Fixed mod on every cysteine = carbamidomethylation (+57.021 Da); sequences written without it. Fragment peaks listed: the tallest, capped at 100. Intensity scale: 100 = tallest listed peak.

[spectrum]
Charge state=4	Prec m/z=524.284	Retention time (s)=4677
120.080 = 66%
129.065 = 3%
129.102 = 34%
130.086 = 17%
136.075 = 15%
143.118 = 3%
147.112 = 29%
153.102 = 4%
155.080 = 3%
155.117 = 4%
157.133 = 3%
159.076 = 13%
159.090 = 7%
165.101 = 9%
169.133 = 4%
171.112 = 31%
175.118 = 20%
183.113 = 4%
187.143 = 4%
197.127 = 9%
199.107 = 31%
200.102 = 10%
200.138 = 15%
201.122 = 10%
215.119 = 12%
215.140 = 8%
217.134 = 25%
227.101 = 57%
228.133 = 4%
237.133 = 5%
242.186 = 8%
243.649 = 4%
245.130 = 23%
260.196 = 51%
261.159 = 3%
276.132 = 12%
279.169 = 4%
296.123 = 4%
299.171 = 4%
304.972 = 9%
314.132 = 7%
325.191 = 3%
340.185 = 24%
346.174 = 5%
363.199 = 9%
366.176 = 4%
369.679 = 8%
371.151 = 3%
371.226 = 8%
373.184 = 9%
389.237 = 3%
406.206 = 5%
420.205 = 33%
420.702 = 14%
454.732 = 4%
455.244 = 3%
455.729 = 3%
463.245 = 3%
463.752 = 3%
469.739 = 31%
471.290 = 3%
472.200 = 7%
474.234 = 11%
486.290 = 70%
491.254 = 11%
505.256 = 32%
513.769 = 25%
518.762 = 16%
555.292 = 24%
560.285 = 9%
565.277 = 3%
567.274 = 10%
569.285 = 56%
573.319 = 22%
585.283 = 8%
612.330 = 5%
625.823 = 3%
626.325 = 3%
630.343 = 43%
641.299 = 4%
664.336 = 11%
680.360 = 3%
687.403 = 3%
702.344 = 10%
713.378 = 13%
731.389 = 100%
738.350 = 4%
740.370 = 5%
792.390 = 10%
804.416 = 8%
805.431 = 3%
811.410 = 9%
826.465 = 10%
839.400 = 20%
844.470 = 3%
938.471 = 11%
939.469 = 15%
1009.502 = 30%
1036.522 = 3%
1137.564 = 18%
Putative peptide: TPFQVEHVAQLLTGSPELK (99%)
Elemental formula: C95H152N24O29 | Bond coverage: 16 of 18 | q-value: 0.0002 | From protein: m7GpppX diphosphatase (Dcps, Q9DAR7) | Taxon: Mus musculus | Order not shown by the fragments: T1-P2, V5-E6
Peak annotations:
* 120.080 = imm F
* 129.102 = y1-H2O+
* 130.086 = y1-NH3+
* 147.112 = y1+
* 159.076 = internal TG
* 171.112 = a2+
* 187.143 = internal LT-CO
* 197.127 = internal LT-H2O
* 199.107 = b2+
* 200.102 = internal AQ
* 200.138 = internal QV-CO
* 215.140 = internal LT
* 227.101 = internal PE
* 228.133 = internal QV
* 237.133 = internal HV
* 242.186 = y2-H2O+
* 243.649 = y4++
* 260.196 = y2+
* 276.132 = internal FQ
* 296.123 = internal SPE-H2O
* 299.171 = internal VAQ
* 314.132 = internal SPE
* 340.185 = internal PEL
* 346.174 = b3+
* 366.176 = internal VEH
* 371.226 = y3-H2O+
* 373.184 = internal PFQ
* 389.237 = y3+
* 420.205 = b7++
* 469.739 = b8++
* 474.234 = b4+
* 486.290 = y4+
* 505.256 = b9++
* 555.292 = b5-H2O+
* 560.285 = b10-H2O++
* 569.285 = b10++
* 573.319 = y5+
* 612.330 = y6-H2O+
* 625.823 = b11++
* 626.325 = b11++ M+1
* 630.343 = y6+
* 702.344 = b6+
* 713.378 = y7-H2O+
* 731.389 = y7+
* 738.350 = internal PFQVEH
* 811.410 = a7+
* 826.465 = y8-H2O+
* 839.400 = b7+
* 844.470 = y8+
* 938.471 = b8+
* 1009.502 = b9+
* 1137.564 = b10+

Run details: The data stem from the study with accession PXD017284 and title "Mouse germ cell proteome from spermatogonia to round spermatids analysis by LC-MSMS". Sample species: Mus musculus. Experimental condition: material: male germ cells; fraction: fraction 4. Proteolytic enzyme: trypsin. The instrument in this experiment was Q Exactive HF; ions were fragmented by HCD.